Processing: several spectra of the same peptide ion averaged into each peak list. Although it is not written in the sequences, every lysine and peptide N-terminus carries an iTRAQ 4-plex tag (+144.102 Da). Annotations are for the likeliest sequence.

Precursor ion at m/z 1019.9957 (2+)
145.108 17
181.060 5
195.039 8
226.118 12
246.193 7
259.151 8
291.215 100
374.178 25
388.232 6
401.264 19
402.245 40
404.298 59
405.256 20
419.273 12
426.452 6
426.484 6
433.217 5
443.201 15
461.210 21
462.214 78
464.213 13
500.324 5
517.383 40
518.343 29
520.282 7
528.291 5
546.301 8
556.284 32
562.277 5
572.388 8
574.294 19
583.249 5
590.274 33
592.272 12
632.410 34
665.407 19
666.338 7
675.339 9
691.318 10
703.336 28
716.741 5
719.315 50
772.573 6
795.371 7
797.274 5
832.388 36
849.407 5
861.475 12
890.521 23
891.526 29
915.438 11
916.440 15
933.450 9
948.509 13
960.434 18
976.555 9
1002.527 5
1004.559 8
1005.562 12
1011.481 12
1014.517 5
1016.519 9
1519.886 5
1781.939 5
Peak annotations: 291.215 -> y1 +K, 404.298 -> y2 +I, 517.383 -> y3 +I, 632.410 -> y4 +D, 861.475 -> y6 +ND, 948.509 -> y7 +S, 259.151 -> b1 +N, 374.178 -> b2 +D, 461.210 -> b3 +S, 574.294 -> b4 +L, 703.336 -> b5 +E, 960.434 -> b7 +EQ, 443.201 -> b3-H2O, 556.284 -> b4-H2O, 433.217 -> a3, 546.301 -> a4, 675.339 -> a5, 1011.481 -> precursor-NH3²⁺, 145.108 -> tag ion
Putative peptide: NDSLEEQMSNDDIIK
Confidence: confident, 99%
Formula: C78[13C]6H139N21[15N]2O33S | Share of listed intensity explained: 43% | Bond coverage: 12 of 14

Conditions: organism=Plasmodium falciparum. Fragmentation | HCD.